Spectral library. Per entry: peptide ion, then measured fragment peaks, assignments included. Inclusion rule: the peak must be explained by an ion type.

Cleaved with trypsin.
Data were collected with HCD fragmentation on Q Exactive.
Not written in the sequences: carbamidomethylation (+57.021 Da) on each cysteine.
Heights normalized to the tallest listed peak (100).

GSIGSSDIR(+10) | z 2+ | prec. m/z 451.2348
185.128,65%[y1]  240.135,12%[b3-18]  298.212,91%[y2]  587.300,23%[y5]  644.328,100%[y6]
Est. probability: 99%

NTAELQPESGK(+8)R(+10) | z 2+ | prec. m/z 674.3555
185.128,34%[y1]  188.104,14%[a2]  198.088,11%[b2-18]  201.088,11%[int AE]  216.098,71%[b2]
287.136,17%[b3]  398.169,14%[b4-18]  416.177,11%[b4]  465.289,18%[y4]  691.385,100%[y6]
802.415,14%[y7-17]  819.441,29%[y7]  1061.566,16%[y9]  1132.589,38%[y10]
Est. probability: 99%